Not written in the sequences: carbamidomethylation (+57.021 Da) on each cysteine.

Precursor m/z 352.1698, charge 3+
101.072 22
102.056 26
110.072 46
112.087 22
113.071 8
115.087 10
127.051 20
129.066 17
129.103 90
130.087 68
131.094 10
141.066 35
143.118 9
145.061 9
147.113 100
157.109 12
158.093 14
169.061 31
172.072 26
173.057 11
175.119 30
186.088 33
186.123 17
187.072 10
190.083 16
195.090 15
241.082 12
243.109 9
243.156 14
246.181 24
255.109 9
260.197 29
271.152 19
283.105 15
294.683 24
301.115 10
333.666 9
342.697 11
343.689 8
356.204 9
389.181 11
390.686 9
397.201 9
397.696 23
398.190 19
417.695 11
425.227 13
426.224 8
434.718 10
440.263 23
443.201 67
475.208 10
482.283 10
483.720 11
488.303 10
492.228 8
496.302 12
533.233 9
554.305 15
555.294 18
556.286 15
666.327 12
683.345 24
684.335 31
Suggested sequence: ANGQEN(deam)GHVK (confidence 85%); alternatively AN(deam)GQENGHVK (confidence 15%)
Mods: deamidation on N6; Intensity explained: 48%; Backbone bonds with an ion: 8 of 9; Precursor neutral mass: 1053.488 Da; Residues the ladder does not order: G7-H8
Identified fragments, taking the likeliest candidate:
- 147.113: y1
- 246.181: y2
- 440.263: y4
- 555.294: y5
- 684.335: y6
- 492.228: y9 2+
- 186.088: b2
- 243.109: b3
- 129.103: y1-H2O
- 130.087: y1-NH3
- 666.327: y6-H2O
- 333.666: y6-H2O 2+
- 397.696: y7-H2O 2+
- 398.190: y7-NH3 2+
- 483.720: y9-NH3 2+
- 169.061: b2-NH3
- 158.093: a2
- 101.072: immonium Q
- 102.056: immonium E
- 110.072: immonium H

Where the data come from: The sample derives from Homo sapiens. Sample details: material: cell line; strain: TOV112D. Digest: trypsin. Fragmentation by HCD.